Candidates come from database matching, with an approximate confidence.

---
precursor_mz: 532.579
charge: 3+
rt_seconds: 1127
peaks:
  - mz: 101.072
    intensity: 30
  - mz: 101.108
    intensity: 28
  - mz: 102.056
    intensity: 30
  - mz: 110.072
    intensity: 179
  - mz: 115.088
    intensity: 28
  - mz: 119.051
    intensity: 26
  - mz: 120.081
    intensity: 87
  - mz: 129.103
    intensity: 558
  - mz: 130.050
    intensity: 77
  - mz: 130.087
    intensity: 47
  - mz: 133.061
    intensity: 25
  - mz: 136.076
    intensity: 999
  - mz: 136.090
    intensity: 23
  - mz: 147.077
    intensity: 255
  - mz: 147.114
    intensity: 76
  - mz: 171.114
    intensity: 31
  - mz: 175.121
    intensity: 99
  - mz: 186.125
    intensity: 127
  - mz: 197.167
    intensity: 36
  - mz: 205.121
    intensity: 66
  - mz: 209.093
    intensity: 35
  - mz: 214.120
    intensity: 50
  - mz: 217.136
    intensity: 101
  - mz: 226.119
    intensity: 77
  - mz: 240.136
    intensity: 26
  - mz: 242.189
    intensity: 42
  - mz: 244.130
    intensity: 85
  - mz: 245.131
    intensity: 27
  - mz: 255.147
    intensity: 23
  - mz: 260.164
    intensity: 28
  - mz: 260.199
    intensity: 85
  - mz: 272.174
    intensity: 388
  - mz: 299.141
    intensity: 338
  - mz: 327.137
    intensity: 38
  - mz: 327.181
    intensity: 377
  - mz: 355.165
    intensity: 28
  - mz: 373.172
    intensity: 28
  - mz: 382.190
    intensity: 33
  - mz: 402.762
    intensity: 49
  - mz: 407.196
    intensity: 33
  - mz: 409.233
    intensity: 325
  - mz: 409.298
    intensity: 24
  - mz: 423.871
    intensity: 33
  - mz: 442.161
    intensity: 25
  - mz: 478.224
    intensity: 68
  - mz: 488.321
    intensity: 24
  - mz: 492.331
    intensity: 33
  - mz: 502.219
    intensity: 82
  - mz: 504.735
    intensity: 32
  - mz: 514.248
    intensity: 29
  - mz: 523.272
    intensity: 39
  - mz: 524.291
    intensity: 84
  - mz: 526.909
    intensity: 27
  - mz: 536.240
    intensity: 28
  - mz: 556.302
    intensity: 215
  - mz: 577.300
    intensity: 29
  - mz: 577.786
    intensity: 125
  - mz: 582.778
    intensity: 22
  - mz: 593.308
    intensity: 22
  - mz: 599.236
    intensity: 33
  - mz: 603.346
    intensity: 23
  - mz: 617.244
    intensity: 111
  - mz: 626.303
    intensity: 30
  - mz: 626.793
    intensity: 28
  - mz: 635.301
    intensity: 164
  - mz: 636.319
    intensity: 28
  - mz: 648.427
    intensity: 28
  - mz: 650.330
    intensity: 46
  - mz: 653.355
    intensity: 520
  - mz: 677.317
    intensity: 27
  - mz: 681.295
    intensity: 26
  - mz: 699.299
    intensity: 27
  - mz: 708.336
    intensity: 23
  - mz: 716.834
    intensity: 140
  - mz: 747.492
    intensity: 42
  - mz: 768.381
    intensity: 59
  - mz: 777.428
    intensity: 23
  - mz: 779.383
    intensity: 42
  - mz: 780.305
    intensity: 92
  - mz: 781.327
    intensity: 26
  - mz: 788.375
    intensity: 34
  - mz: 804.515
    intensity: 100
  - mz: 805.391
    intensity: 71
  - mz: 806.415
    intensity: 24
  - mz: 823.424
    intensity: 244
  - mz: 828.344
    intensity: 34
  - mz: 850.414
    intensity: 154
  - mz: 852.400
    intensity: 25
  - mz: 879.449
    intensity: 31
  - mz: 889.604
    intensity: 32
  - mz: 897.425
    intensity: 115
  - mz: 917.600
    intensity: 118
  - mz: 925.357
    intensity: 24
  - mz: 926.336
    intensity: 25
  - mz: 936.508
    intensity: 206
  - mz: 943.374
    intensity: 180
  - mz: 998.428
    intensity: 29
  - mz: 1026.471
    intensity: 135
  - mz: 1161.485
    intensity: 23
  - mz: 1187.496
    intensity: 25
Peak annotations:
mz,ion
175.12,y1
272.17,y2
409.23,y3
205.12,y3^2
556.30,y4
653.36,y5
327.18,y5^2
768.38,y6
897.43,y7
1026.47,y8
577.79,y9^2
635.30,y10^2
423.87,y10^3
716.83,y11^2
478.22,y11^3
327.14,b2
442.16,b3
699.30,b5
828.34,b6
943.37,b7
1187.50,b9
255.15,y2-17
504.74,y8-18^2
626.30,y10-18^2
626.79,y10-17^2
681.30,b5-18
925.36,b7-18
926.34,b7-17
299.14,a2
526.91,precursor-17^3
217.14,int(PF-28)
244.13,int(DK)
245.13,int(PF)
355.17,int(DKE-18)
373.17,int(DKE)
382.19,int(PFH)
407.20,int(YDK)
502.22,int(DKEE)
536.24,int(YDKE)
101.11,immonium K
102.06,immonium E
110.07,immonium H
120.08,immonium F
136.08,immonium Y
Best match: YYDKEEDPFHPR
Certainty: 99%
Other candidates: none close
PTMs: none | Formula: C73H98N18O23 | Theoretical neutral mass: 1594.7052 Da | Bond coverage: 11 of 11

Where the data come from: In terms of species, the sample is from Desulfofundulus sp. TPOSR. Protease: trypsin. MS/MS on Orbitrap Exploris 480, fragmentation by HCD.